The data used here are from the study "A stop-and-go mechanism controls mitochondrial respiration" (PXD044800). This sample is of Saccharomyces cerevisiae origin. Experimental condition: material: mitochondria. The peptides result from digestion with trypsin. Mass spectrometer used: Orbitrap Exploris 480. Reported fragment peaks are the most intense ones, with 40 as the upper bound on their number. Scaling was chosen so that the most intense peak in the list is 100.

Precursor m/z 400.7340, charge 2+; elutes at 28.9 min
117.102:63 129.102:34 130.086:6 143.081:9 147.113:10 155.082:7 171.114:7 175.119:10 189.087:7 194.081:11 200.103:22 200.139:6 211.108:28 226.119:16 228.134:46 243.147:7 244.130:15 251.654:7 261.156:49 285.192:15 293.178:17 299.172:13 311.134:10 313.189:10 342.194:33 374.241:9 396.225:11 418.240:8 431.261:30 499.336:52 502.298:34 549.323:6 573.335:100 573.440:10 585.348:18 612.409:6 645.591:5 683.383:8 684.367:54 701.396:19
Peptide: VQAAGLNK
Posterior probability: 0.99
Modified residues: none
Molecular formula: C34H61N11O11
Error: -2.2 ppm
Share of listed intensity explained: 62%
Bond coverage: 7 of 7
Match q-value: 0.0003
Protein match: Mitochondrial RNA-splicing protein MRS4 (MRS4, P23500)
Location: 51-58
Protein's organism: Saccharomyces cerevisiae
Observed mass: 799.453 Da
Peak labels: {"y1-H2O": 129.102, "y1-NH3": 130.086, "int. AA": 143.081, "y1": 147.113, "int. GL": 171.114, "int. QA": 200.103, "a2": 200.139, "b2-NH3": 211.108, "b2": 228.134, "y2-H2O": 243.147, "y2-NH3": 244.130, "y5^2": 251.654, "y2": 261.156, "b3": 299.172, "int. AAGL": 313.189, "y3": 374.241, "y4": 431.261, "y5": 502.298, "y6": 573.335, "y7-NH3": 684.367, "y7": 701.396}